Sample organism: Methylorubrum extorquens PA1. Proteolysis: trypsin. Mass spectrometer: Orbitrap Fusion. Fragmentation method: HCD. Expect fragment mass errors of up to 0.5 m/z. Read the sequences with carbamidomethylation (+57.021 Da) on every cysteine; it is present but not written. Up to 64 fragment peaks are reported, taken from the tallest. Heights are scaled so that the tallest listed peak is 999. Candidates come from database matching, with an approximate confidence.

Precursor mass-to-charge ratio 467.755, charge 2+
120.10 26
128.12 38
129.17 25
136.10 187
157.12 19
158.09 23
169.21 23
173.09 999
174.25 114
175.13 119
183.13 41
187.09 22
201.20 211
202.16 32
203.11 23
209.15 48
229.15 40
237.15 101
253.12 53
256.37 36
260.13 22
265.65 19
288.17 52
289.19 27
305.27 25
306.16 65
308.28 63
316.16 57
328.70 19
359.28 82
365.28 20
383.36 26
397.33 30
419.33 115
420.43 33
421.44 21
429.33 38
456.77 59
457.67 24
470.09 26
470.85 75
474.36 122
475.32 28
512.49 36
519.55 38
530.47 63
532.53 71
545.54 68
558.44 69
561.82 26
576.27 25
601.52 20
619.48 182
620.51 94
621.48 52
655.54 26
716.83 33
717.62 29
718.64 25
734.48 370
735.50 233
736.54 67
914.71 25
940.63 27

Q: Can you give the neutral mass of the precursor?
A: By the relation M = (m/z − 1.00728) × 2, M is 933.495 Da.

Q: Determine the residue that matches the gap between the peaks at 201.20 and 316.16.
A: The step is 114.96; aspartate (D) has residue mass 115.03 and matches it.

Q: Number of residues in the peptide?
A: 8 residues.

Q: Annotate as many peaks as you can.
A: {"175.13": "y1 +R", "306.16": "y2 +M", "419.33": "y3 +I", "532.53": "y4 +L", "619.48": "y5 +S", "734.48": "y6 +D", "201.20": "b2 +SL", "316.16": "b3 +D", "157.12": "y1-H2O", "158.09": "y1-NH3", "183.13": "b2-H2O", "173.09": "a2", "420.43": "y3 isotope", "620.51": "y5 isotope"}

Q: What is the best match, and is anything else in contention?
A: SLDSLIMR, 99%

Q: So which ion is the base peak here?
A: The signal at m/z 173.09 corresponds to a2, namely the first 2 residues (SL), charge 1+, minus CO.

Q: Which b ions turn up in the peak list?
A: b2 and b3.

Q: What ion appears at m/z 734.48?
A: m/z 734.48 = y6; the last 6 residues (DSLIMR), charge 1+.